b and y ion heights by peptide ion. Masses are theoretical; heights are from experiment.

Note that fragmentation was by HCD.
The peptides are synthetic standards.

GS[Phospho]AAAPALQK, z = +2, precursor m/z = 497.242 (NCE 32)
147.113 170 y1
275.171 190 y2
278.676 60 y5^2
388.255 100 y3
459.293 60 y4
556.345 999 y5
627.382 470 y6
698.420 450 y7
769.457 40 y8

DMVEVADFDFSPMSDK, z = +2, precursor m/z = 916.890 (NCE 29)
247.075 999 b2
262.140 50 y2
346.143 539 b3
349.172 200 y3
475.186 649 b4
574.254 160 b5
577.265 879 y5
664.297 280 y6
811.365 260 y7
926.392 260 y8
1073.461 310 y9
1188.488 410 y10
1259.525 849 y11
1358.593 280 y12
1487.636 190 y13

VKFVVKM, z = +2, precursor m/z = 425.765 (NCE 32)
150.058 539 y1
228.171 969 b2
278.153 999 y2
375.239 230 b3
376.230 430 y6^2
377.222 470 y3
474.307 420 b4
476.290 240 y4
623.359 709 y5
751.453 230 y6

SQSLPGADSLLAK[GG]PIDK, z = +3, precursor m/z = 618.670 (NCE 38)
147.113 60 y1
216.098 440 b2
262.140 270 y2
303.130 200 b3
375.224 50 y3
416.214 30 b4
449.771 10 y7^2
472.277 999 y4
513.267 90 b5
570.288 10 b6
714.414 240 y5
719.899 80 y13^2
756.352 10 b8
785.452 270 y6
843.384 20 b9
898.536 230 y7
1011.620 50 y8
1098.652 50 y9
1213.679 20 y10
1284.716 10 y11
1341.737 40 y12
1438.790 10 y13